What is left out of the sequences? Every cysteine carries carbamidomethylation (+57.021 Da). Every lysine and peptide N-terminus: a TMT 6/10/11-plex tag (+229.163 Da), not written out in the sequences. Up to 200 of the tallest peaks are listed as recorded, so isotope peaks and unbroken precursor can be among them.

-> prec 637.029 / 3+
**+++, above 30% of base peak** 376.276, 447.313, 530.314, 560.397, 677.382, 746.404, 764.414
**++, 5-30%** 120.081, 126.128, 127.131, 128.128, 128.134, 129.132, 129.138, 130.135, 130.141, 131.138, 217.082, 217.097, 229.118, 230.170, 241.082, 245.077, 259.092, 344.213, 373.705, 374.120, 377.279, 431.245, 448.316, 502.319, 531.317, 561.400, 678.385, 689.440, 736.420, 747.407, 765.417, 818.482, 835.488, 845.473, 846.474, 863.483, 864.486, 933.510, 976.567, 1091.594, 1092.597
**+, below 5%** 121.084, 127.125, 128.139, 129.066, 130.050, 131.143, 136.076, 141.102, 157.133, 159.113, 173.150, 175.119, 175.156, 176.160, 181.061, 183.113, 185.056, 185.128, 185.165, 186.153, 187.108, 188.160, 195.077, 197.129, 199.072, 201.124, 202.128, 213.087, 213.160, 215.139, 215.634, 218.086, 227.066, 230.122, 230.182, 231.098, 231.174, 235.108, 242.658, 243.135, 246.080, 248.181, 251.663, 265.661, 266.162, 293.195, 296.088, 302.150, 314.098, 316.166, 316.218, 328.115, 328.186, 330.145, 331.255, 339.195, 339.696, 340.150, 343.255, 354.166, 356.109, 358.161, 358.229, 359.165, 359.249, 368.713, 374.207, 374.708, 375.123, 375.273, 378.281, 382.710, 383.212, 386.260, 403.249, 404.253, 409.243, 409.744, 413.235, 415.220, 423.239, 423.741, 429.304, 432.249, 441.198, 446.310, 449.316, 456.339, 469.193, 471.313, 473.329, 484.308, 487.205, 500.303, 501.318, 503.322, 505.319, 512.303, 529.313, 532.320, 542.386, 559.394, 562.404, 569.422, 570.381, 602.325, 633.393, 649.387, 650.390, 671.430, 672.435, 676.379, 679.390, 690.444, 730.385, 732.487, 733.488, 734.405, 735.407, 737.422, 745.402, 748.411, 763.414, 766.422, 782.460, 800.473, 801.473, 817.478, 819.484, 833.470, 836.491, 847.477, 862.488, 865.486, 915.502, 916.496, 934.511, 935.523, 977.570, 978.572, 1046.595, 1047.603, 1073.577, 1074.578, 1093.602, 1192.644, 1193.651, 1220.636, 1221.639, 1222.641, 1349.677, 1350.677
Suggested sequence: NSVFSVLDEEIAK
Probability correct: 99%
Close rivals: none in contention
Modified residues: only the fixed ones
Molecular formula: C80[13C]8H143N17[15N]2O27
Backbone bonds with an ion: 12 of 12
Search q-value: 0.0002
Source protein: Microtubule-actin cross-linking factor 1, isoforms 1/2/3/4/5 (MACF1, Q9UPN3)
Location: 1211-1223
Observed mass: 1908.065 Da
Order taken from the database: none
Peak annotations:
- 120.08: imm(F)
- 121.08: imm(F) 13C
- 126.13: reporter
- 127.13: reporter
- 127.13: reporter
- 128.13: reporter
- 128.13: reporter
- 128.14: reporter
- 129.13: reporter
- 129.14: reporter
- 130.14: reporter
- 130.14: reporter
- 131.14: reporter
- 131.14: reporter
- 157.13: int. IA-CO
- 159.11: int. SV-CO
- 185.13: int. IA
- 185.17: int. VL-CO
- 187.11: int. SV
- 201.12: int. LD-CO
- 202.13: int. LD-CO 13C
- 213.16: int. VL
- 215.14: int. EI-CO
- 217.08: int. DE-CO
- 217.10: int. FS-H2O
- 218.09: int. DE-CO 13C
- 227.07: int. DE-H2O
- 229.12: int. LD
- 230.12: int. LD 13C
- 230.17: tag ion
- 231.10: int. EE-CO
- 231.17: tag ion 13C
- 235.11: int. FS
- 241.08: int. EE-H2O
- 243.14: int. EI
- 245.08: int. DE
- 246.08: int. DE 13C
- 259.09: int. EE
- 316.22: a1
- 328.19: int. VLD
- 340.15: int. LDE-H2O
- 344.21: b1
- 356.11: int. DEE-H2O
- 358.16: int. LDE
- 359.17: int. LDE 13C
- 359.25: y1-NH3
- 374.12: int. DEE
- 375.12: int. DEE 13C
- 376.28: y1
- 377.28: y1 13C
- 378.28: y1 13C2
- 403.25: a2
- 404.25: a2 13C
- 413.24: b2-H2O
- 415.22: int. SVLD
- 429.30: y2-H2O
- 431.25: b2
- 432.25: b2 13C
- 447.31: y2
- 448.32: y2 13C
- 449.32: y2 13C2
- 487.21: int. LDEE
- 502.32: a3
- 503.32: a3 13C
- 512.30: b3-H2O
- 530.31: b3
- 531.32: b3 13C
- 532.32: b3 13C2
- 542.39: y3-H2O
- 560.40: y3
- 561.40: y3 13C
- 562.40: y3 13C2
- 649.39: a4
- 650.39: a4 13C
- 671.43: y4-H2O
- 672.44: y4-H2O 13C
- 677.38: b4
- 678.39: b4 13C
- 679.39: b4 13C2
- 689.44: y4
- 690.44: y4 13C
- 736.42: a5
- 737.42: a5 13C
- 746.40: b5-H2O
- 747.41: b5-H2O 13C
- 748.41: b5-H2O 13C2
- 764.41: b5
- 765.42: b5 13C
- 766.42: b5 13C2
- 800.47: y5-H2O
- 801.47: y5-H2O 13C
- 818.48: y5
- 819.48: y5 13C
- 835.49: a6
- 836.49: a6 13C
- 845.47: b6-H2O
- 846.47: b6-H2O 13C
- 847.48: b6-H2O 13C2
- 863.48: b6
- 864.49: b6 13C
- 865.49: b6 13C2
- 915.50: y6-H2O
- 933.51: y6
- 934.51: y6 13C
- 976.57: b7
- 977.57: b7 13C
- 978.57: b7 13C2
- 1046.60: y7
- 1047.60: y7 13C
- 1073.58: b8-H2O
- 1074.58: b8-H2O 13C
- 1091.59: b8
- 1092.60: b8 13C
- 1093.60: b8 13C2
- 1192.64: a9
- 1193.65: a9 13C
- 1220.64: b9
- 1221.64: b9 13C
- 1222.64: b9 13C2
- 1349.68: b10
- 1350.68: b10 13C

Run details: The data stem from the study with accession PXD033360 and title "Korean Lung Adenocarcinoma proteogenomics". The sample originates from Homo sapiens. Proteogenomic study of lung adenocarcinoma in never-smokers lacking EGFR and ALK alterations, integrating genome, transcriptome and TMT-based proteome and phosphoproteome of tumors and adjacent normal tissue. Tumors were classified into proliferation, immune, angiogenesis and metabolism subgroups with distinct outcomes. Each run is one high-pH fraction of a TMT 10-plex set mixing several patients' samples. Proteins were subjected to digestion with trypsin. Instrument: Q Exactive; fragmentation: HCD.